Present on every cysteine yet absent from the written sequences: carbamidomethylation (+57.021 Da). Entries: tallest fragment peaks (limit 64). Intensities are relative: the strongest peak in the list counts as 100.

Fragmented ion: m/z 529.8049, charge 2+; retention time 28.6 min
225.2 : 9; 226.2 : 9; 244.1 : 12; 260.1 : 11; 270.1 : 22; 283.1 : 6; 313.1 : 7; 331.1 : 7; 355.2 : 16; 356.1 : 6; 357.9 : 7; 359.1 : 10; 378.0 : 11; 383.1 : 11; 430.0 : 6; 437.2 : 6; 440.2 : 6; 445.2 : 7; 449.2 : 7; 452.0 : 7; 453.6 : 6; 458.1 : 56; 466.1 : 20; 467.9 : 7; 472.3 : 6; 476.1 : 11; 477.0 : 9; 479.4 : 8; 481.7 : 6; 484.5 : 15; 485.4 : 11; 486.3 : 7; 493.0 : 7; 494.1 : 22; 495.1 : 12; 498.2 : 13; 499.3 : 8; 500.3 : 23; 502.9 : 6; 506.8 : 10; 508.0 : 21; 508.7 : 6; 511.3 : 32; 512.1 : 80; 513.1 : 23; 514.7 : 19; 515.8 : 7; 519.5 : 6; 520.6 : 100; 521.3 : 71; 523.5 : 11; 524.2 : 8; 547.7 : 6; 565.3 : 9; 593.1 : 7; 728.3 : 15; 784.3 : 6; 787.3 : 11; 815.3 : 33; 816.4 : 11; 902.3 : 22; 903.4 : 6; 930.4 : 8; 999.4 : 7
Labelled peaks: y2 at 244.1, y3-18 at 313.1, y3 at 331.1, b4-17 at 449.2, b4 at 466.1, y4-18 at 476.1, y4 at 494.1, precursor-18^2 at 520.6, b5 at 565.3, y5 at 593.1, b6 at 728.3, y7-18 or a7 at 787.3, b7 at 815.3, b7 M+1 at 816.4, y8 at 902.3, y8 M+1 at 903.4
Interpretation: RPLVVM(diox)SPK
Match probability: 90%
Modifications: dioxidation on M6
Monoisotopic mass: 1057.5954 Da
Mass error: -0.1 ppm
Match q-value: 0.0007
Protein's organism: Escherichia coli
Neutral mass: 1057.595 Da
Residues whose order the peaks leave open: P2-V4, P8-K9

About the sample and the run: Source species: Escherichia coli. Conditions of this sample: method: C18 nanoLC, Orbitrap Fusion Lumos, positive mode, DDA CID. Proteins were digested with trypsin. Fragmentation = CID. Fragments were measured at unit resolution, so match them within 0.5 m/z.